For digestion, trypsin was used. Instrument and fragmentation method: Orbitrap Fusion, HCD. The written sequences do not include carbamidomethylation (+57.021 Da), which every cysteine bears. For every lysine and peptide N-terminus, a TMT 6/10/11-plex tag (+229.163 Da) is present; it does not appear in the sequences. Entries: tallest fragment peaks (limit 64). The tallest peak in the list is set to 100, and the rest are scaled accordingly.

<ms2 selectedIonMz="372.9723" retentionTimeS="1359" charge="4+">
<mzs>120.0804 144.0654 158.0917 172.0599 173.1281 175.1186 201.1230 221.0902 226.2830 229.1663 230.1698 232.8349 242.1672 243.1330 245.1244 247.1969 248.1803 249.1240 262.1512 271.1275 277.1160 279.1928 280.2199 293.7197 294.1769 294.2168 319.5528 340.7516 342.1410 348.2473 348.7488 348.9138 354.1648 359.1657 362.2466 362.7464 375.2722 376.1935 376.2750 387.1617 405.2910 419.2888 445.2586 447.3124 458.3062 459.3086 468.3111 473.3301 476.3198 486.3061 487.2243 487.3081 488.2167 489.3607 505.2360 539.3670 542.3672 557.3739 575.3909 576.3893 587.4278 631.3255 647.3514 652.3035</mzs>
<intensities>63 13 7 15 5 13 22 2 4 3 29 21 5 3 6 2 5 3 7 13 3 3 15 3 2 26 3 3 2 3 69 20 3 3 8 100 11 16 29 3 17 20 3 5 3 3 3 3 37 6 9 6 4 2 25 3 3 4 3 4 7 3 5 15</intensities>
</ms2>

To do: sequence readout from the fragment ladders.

The neutral mass calculated from the precursor m/z 372.9723 and charge 4+ is 1487.860 Da.

Beginning at water plus a proton (19.018), read the y ions from the C-terminus:
y1 175.1186: +156.1008 = R
y2 262.1512: +87.0326 = S
y3 376.1935: +114.0423 = N
y4 505.2360: +129.0425 = E
y5 652.3035: +147.0675 = F
The whole peptide (MH+) lies 836.56 above the last y ion, matching unidentified residues

From these steps alone: [836.56 Da]FENSR.

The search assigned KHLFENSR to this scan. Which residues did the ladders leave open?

836.56: (+229.16)-K(+229.16)HL, 836.564 by calculation
Its calculated mass is 1487.861 Da, and the precursor gives 1487.860.

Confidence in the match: 99%
Marked peaks: immonium F = 120.0804; y1-NH3 = 158.0917; y1 = 175.1186; intact tag = 230.1698; b2+++ = 242.1672; y2-NH3 = 245.1244; internal-FE-CO = 249.1240; y2 = 262.1512; internal-FE = 277.1160; b1++ = 294.2168; y3-NH3 = 359.1657; b2++ = 362.7464; y3 = 376.1935; b3++ = 419.2888; y4-H2O = 487.2243; y4 = 505.2360; b1 = 587.4278; y5 = 652.3035